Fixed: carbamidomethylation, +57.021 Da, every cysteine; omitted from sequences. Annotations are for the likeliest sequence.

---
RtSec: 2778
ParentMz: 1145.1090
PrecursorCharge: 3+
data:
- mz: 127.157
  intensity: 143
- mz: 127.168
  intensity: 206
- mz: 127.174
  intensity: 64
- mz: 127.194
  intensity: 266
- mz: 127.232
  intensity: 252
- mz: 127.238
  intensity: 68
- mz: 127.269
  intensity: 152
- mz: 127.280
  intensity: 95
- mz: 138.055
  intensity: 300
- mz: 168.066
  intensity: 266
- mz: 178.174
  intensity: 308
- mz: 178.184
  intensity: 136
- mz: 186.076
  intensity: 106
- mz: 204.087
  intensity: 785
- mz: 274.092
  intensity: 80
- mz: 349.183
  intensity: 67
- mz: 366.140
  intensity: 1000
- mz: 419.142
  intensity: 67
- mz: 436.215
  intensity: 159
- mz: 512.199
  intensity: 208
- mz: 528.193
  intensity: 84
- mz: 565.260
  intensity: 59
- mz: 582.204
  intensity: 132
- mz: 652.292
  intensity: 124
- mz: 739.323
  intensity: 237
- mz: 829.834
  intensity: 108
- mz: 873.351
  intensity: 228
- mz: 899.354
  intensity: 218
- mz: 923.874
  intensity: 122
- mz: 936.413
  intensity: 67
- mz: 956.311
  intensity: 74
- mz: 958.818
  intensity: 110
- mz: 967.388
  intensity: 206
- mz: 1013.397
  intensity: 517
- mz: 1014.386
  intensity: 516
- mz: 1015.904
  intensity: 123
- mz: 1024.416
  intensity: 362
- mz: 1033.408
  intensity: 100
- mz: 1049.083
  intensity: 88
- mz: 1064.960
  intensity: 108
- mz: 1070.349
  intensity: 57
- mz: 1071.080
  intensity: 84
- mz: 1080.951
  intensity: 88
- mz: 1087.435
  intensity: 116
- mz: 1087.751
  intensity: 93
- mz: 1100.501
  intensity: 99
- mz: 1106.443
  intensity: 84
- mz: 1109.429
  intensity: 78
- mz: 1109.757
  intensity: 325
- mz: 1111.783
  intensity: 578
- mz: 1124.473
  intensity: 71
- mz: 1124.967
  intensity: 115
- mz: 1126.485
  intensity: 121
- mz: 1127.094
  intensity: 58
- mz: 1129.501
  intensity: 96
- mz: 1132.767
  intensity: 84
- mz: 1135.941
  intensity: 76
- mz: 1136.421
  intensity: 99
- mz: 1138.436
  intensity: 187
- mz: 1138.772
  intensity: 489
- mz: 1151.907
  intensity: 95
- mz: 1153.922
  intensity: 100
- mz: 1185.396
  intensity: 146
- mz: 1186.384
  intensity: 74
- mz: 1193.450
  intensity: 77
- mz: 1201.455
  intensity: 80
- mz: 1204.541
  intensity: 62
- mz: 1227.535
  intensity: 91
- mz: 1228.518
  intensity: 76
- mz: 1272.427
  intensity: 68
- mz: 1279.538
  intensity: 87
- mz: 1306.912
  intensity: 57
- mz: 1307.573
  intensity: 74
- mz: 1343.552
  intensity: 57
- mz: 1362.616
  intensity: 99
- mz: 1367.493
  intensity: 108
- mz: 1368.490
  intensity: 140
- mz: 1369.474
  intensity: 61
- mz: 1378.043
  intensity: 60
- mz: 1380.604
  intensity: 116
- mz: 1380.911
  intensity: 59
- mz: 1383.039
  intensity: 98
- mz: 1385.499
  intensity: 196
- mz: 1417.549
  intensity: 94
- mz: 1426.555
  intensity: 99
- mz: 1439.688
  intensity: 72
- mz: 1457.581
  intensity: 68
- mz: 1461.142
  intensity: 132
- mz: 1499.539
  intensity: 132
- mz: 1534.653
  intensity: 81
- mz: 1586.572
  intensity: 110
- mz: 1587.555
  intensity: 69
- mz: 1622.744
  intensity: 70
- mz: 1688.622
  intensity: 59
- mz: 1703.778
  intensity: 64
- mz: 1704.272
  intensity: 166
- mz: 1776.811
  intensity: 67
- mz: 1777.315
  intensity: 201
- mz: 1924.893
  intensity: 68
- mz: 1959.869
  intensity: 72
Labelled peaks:
349.18  y3 +SSR
436.22  y4 +S
565.26  y5 +E
652.29  y6 +S
739.32  y7 +S
899.35  y8 +C
1014.39  y9 +N(deam)
1228.52  y11 +TI
1343.55  y12 +D
1457.58  y13 +N
829.83  y15++ +NS
873.35  y16++ +S
923.87  y17++ +T
967.39  y18++ +S
1024.42  y19++ +N
1080.95  y20++ +I
1124.47  y21++ +S
419.14  b4
582.20  b5 +Y
956.31  b9
1070.35  b10 +N
1185.40  b11 +D
1272.43  b12 +S
1385.50  b13 +I
1499.54  b14 +N
1586.57  b15 +S
1015.90  y19-NH3++
1417.55  y27-NH3++
1367.49  b13-H2O
1368.49  b13-NH3
1138.77  precursor-H2O+++
1124.97  y21++ M+1
Hits:
1) SESDYSDGDNDSINSTSNSNDTIN(deam)CSSESSSR picked at isotope +1 - 60%
2) SESDYSDGDNDSIN(deam)STSNSN(deam)DTINCSSESSSR - 15%
3) SESDYSDGDNDSIN(deam)STSNSNDTIN(deam)CSSESSSR - 5%
4) SESDYSDGDNDSLN(deam)STSNSNDTIN(deam)CSSESSSR - 5%
Measured neutral mass: 3432.305 Da (M+1 peak)

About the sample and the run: Conditions of this sample: organism: Mus musculus; material: brain; treatment: hexosaminidase. The digestion used trypsin. These are HCD spectra acquired on Orbitrap Fusion Lumos.